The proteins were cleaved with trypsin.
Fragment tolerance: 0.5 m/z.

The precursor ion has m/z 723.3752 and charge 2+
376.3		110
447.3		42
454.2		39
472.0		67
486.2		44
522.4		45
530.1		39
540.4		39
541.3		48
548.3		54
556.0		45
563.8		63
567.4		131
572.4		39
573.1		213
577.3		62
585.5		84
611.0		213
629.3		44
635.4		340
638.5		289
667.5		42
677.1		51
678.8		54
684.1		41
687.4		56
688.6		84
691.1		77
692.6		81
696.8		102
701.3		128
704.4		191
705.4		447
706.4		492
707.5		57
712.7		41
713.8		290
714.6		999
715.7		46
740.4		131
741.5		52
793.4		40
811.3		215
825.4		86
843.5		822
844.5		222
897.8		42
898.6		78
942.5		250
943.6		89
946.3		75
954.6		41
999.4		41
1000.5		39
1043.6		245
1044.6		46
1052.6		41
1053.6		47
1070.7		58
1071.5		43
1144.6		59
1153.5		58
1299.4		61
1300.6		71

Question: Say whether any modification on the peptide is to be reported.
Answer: Negative.

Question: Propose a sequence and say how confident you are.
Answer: {"GLMTTVHASTATQK": 0.99}

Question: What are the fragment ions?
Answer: 714.6 precursor-H2O^2+ | 843.5 y8 | 706.4 y7 | 635.4 y6 | 638.5 y12^2+ | 942.5 y9 | 1043.6 y10 | 844.5 y8 M+1 | 811.3 b8 | 573.1 y11^2+ | 740.4 b7 | 376.3 y3 | 943.6 y9 M+1 | 825.4 y8-H2O | 585.5 b6-H2O | 898.6 b9 | 1144.6 y11 | 1070.7 b11 | 707.5 y7 M+1 | 548.3 y5 | 741.5 b7 M+1 | 1044.6 y10 M+1 | 522.4 y10^2+ | 486.2 b5-H2O | 1071.5 b11 M+1 | 447.3 y4 | 999.4 b10 | 1052.6 b11-H2O | 793.4 b8-H2O

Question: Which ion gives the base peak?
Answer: The peak at m/z 714.6 is precursor-H2O^2+: the whole peptide after loss of water.

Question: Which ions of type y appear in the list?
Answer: y3, y4, y5, y6, y7, y8, y9, y10, y11 and y12.

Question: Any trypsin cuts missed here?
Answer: Count: 0.

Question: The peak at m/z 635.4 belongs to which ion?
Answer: The identity of the m/z 635.4 peak is y6: the last 6 residues (STATQK), charge 1+.